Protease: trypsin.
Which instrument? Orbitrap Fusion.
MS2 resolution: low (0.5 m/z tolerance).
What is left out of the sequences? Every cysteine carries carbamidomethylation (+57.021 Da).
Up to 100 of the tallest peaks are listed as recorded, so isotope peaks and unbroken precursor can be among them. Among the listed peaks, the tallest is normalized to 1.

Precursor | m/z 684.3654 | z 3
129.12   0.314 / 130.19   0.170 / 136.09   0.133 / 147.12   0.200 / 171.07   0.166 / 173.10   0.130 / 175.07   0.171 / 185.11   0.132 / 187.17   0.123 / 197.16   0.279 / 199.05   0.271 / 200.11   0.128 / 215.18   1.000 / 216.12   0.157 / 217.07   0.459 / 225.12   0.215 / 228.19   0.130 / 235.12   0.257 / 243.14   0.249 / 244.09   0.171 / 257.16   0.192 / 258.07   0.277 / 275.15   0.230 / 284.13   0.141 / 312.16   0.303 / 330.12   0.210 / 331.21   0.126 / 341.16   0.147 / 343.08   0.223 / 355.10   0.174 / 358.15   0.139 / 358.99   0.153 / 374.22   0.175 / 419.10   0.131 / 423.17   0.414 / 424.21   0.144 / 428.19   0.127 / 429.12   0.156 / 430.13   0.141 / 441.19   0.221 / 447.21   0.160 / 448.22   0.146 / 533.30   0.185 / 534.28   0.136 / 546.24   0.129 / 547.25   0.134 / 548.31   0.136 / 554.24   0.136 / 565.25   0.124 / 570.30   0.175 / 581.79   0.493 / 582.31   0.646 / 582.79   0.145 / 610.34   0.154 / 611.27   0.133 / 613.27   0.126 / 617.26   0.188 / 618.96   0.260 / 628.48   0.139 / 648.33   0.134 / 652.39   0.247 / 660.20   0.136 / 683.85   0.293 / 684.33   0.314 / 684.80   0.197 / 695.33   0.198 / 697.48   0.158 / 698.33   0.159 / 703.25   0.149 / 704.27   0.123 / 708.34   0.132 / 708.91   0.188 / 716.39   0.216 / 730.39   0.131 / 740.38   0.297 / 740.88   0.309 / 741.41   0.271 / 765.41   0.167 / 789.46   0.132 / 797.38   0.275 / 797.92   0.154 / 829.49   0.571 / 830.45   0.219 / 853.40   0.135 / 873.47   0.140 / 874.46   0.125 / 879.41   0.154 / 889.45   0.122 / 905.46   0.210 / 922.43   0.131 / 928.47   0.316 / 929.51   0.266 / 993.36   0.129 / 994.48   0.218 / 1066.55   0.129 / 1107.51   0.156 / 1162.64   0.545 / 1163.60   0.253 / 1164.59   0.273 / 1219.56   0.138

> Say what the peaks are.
{"147.12": "y(1)", "275.15": "y(2)", "374.22": "y(3)", "617.26": "y(5)", "716.39": "y(6)", "829.49": "y(7)", "928.47": "y(8)", "533.30": "y(9)++", "1162.64": "y(10)", "582.31": "y(10)++", "740.88": "y(13)++", "243.14": "b(2)", "330.12": "b(3)", "889.45": "b(8)", "129.12": "y(1)-H2O", "257.16": "y(2)-H2O", "225.12": "b(2)-H2O", "312.16": "b(3)-H2O", "441.19": "b(4)-H2O", "215.18": "a(2)", "830.45": "y(7) M+1", "1163.60": "y(10) M+1"}

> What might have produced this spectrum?
ELSELLGM(+15.99)PHVLVQDVQK
Est. probability: 99%

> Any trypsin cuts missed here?
Count: 0.

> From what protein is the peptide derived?
Polysaccharide pyruvyl transferase domain-containing protein (Tery_3237, Q10ZH2), residues 315 to 332.

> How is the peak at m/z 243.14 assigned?
What appears at m/z 243.14 is b(2), namely the first 2 residues (EL), charge 1+.